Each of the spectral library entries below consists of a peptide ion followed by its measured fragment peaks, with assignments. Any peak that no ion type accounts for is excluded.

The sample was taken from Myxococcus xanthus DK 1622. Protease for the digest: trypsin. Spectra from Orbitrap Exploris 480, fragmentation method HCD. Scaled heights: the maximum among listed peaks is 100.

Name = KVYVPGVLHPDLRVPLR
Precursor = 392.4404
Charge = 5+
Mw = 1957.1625
251.151|14 "int LH"
254.151|16 "int VPG"
322.534|18 "y8^3+"
368.225|32 "y9^3+"
373.229|6 "b3-H2O"
377.258|100 "y6^2+"
405.919|7 "y10^3+"
434.772|5 "y7^2+"
457.945|17 "y12^3+"
462.306|7 "a4"
483.298|38 "y8^2+"
490.298|37 "b4"
504.296|9 "int PGVLH"
523.325|25 "y14^3+"
551.825|29 "y9^2+"
608.368|34 "y10^2+"
686.417|20 "y12^2+"
END
Confidence: 0.99